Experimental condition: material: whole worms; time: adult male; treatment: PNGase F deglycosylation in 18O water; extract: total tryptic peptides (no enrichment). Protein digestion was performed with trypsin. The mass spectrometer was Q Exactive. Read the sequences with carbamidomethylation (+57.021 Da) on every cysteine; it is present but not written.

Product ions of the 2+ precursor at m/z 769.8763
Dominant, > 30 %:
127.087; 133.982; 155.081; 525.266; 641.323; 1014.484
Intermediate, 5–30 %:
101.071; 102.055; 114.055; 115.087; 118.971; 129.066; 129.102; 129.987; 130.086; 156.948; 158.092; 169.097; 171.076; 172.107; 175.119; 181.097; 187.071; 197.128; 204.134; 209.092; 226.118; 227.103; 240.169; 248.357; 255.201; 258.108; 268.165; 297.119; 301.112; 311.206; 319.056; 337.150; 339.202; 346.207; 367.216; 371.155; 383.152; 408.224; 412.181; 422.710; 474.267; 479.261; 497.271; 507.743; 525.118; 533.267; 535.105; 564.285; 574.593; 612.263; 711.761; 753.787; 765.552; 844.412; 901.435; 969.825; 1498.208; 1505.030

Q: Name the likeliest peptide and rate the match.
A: AGEPGLP(ox)GPSGEAGAAGK
Chance of being right: 90%
Competing matches: none

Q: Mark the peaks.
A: 101.07: a2; 102.06: imm. E; 129.07: b2; 129.10: y1-H2O; 130.09: y1-NH3; 204.13: y2; 258.11: b3; 268.17: internal PGL; 337.15: b4-H2O; 346.21: y4; 371.16: internal PSGE; 412.18: b5; 422.71: y10^2; 474.27: y6; 497.27: a6; 507.74: y12^2; 525.27: b6; 564.29: y13^2; 641.32: y15^2; 844.41: y10; 901.44: y11; 1014.48: y12

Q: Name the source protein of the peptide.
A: Bm5663 (Bm5663, A0A0J9YA43), residues 232 to 249; it is shared, with other genes numbering 1.

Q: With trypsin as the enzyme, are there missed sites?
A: No missed sites.

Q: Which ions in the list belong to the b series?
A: b2, b3, b5 and b6.